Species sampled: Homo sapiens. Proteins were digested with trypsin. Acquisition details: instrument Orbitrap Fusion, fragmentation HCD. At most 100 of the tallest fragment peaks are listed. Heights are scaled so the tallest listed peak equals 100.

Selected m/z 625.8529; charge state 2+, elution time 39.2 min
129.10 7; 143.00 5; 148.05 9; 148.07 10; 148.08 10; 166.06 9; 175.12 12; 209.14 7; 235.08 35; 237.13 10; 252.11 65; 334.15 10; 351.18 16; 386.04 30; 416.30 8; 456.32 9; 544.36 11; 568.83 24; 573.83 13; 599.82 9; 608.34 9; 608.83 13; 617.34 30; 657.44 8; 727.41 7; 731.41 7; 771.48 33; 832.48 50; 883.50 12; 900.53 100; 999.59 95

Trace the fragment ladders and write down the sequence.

For the precursor at m/z 625.8529 in charge state 2+, the neutral mass is 1249.691 Da.

Beginning at water plus a proton (19.018), read the y ions from the C-terminus:
y1 175.12: +156.10 = R
y3 416.30: +241.18 = a gap, perhaps K + L/I
y4 544.36: +128.06 = Q
y5 657.44: +113.08 = L/I
y6 771.48: +114.04 = N
y7 900.53: +129.05 = E
y8 999.59: +99.06 = V
Spacing between the final y ion and MH+: 251.11 = a gap, perhaps H + N

b series, read from the N-terminus, starting from a proton (1.007):
b2 252.11: +251.10 = a gap, perhaps H + N
b3 351.18: +99.07 = V

So far the sequence reads <gap 251.10>VENLQ<gap 241.18>R, with masses in place of the unread parts. Mass does not tell L from I, so L stands for either.

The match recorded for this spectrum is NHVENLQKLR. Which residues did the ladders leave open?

251.10: NH, 251.102 by calculation
241.18: KL, 241.179 by calculation
Calculated mass 1249.689 Da; observed 1249.691 Da.

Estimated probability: 0.99
Peak labels:
y1 175.12
internal HV-CO 209.14
b2-NH3 235.08
internal HV 237.13
b2 252.11
b3-NH3 334.15
b3 351.18
y3 416.30
y4 544.36
y9++ 568.83
prec-NH3++ 617.34
y5 657.44
y6 771.48
y7-NH3 883.50
y7 900.53
y8 999.59